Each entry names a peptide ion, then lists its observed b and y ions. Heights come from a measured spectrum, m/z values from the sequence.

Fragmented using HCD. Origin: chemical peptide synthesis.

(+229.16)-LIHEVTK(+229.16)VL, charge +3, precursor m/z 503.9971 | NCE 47
    132.10; 1 (y1)
    231.17; 5 (y2)
    297.20; 28 (b3++)
    343.25; 71 (b1)
    361.72; 14 (b4++)
    411.26; 1 (b5++)
    456.34; 100 (b2)
    588.43; 6 (y3)
    593.40; 14 (b3)
    689.48; 7 (y4)
    722.44; 3 (b4)
    788.54; 2 (y5)

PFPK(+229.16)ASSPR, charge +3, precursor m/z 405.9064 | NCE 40
    175.12; 25 (y1)
    245.13; 8 (b2)
    272.17; 8 (y2)
    342.18; 5 (b3)
    359.20; 5 (y3)
    437.77; 21 (y6++)
    446.24; 7 (y4)
    486.30; 100 (y7++)
    517.27; 16 (y5)
    559.83; 10 (y8++)

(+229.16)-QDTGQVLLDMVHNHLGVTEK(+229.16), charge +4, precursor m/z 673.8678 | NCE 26
    303.69; 7 (y3++)
    358.23; 3 (b1)
    376.28; 33 (y1)
    438.27; 13 (y6++)
    473.26; 4 (b2)
    498.61; 6 (y11+++)
    505.32; 25 (y2)
    536.95; 6 (y12+++)
    563.82; 10 (y8++)
    574.30; 9 (b3)
    574.65; 12 (y13+++)
    606.37; 59 (y3)
    606.64; 24 (b14+++)
    612.34; 17 (y14+++)
    631.32; 8 (b4)
    632.35; 35 (y9++)
    644.34; 42 (b15+++)
    645.36; 18 (y15+++)
    663.35; 46 (b16+++)
    681.89; 28 (y10++)
    688.05; 5 (y16+++)
    696.37; 55 (b17+++)
    705.43; 12 (y4)
    730.05; 17 (b18+++)
    747.41; 27 (y11++)
    759.38; 72 (b5)
    762.46; 51 (y5)
    773.07; 8 (b19+++)
    783.91; 4 (b12++)
    804.92; 100 (y12++)
    840.93; 6 (b13++)
    858.45; 71 (b6)
    861.46; 88 (y13++)
    909.46; 43 (b14++)
    918.01; 62 (y14++)
    967.54; 14 (y15++)
    971.54; 21 (b7)
    994.51; 4 (b16++)
    1044.05; 4 (b17++)
    1199.65; 8 (b9)

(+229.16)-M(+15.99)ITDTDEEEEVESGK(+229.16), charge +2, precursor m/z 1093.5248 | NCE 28
    376.28; 25 (y1)
    377.21; 48 (b1)
    433.30; 43 (y2)
    490.29; 37 (b2)
    520.33; 100 (y3)
    591.34; 24 (b3)
    649.37; 56 (y4)
    706.36; 87 (b4)
    748.44; 41 (y5)
    807.41; 12 (b5)
    877.48; 28 (y6)
    922.44; 51 (b6)
    1006.53; 30 (y7)
    1051.48; 14 (b7)
    1135.57; 22 (y8)
    1180.52; 11 (b8)
    1264.61; 49 (y9)
    1309.57; 7 (b9)
    1379.64; 10 (y10)
    1438.61; 8 (b10)
    1480.69; 42 (y11)
    1537.68; 8 (b11)
    1595.71; 10 (y12)
    1666.72; 7 (b12)
    1696.76; 7 (y13)
    1809.84; 5 (y14)

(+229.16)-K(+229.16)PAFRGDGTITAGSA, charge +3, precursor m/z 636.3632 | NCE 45
    177.09; 100 (y2)
    234.11; 15 (y3)
    294.22; 36 (b1++)
    342.74; 2 (b2++)
    378.26; 15 (b3++)
    451.80; 11 (b4++)
    529.85; 8 (b5++)
    558.36; 5 (b6++)
    587.43; 45 (b1)
    615.87; 50 (b7++)
    644.38; 11 (b8++)
    694.91; 40 (b9++)
    751.45; 10 (b10++)
    755.52; 3 (b3)
    801.97; 8 (b11++)
    837.49; 2 (b12++)
    866.00; 2 (b13++)
    902.59; 2 (b4)
    1388.81; 1 (b9)

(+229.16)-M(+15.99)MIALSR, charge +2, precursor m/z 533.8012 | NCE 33
    175.12; 100 (y1)
    262.15; 7 (y2)
    375.24; 4 (y3)
    377.21; 13 (b1)
    446.27; 11 (y4)
    508.25; 9 (b2)
    559.36; 9 (y5)
    621.33; 11 (b3)
    690.40; 26 (y6)
    692.37; 28 (b4)
    805.45; 19 (b5)
    892.48; 9 (b6)